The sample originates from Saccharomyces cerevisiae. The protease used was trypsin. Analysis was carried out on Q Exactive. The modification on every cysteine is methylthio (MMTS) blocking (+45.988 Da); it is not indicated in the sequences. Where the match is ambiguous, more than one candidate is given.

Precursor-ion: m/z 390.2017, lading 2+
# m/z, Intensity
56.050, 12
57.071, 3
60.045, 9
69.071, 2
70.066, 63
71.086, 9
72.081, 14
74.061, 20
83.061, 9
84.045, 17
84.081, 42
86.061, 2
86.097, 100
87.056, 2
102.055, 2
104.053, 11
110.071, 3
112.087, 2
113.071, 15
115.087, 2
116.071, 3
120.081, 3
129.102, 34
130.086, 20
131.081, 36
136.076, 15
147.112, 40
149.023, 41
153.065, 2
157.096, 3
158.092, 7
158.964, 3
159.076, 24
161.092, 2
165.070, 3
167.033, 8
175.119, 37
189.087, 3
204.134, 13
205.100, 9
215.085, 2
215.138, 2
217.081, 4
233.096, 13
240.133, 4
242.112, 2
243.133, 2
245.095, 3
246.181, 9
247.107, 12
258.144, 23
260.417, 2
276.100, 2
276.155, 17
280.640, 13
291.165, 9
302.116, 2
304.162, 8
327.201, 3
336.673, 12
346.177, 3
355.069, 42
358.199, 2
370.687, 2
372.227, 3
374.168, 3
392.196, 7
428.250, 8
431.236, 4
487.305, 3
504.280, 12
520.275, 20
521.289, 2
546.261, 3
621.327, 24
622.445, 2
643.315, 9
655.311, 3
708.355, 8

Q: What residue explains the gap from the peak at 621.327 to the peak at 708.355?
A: For a gap of 87.028, the match is serine (S), with residue mass 87.032.

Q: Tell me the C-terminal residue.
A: Lysine, i.e. K.

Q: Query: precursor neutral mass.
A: It is 778.389 Da, since (m/z − 1.00728) × 2 gives that value.

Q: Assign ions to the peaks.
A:
y1 +K	147.11
y2 +E	276.16
y4 +ML	520.28
y5 +T	621.33
y6 +S	708.36
b2 +AS	159.08
y1-H2O	129.10
y1-NH3	130.09
y2-H2O	258.14
b3-H2O	242.11
a2	131.08
TML internal	346.18
imm S	60.05
imm T	74.06
imm E-H2O	84.05
imm K-NH3	84.08
imm L/I	86.10
imm E	102.06
imm M	104.05

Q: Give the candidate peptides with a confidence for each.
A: ASTMLEK, 95%

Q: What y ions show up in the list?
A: y1, y2, y4, y5 and y6.

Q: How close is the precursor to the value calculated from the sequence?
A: Against the calculated m/z of 390.2020, the error is -0.8 ppm.

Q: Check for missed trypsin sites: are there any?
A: None present.

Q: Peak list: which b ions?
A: b2.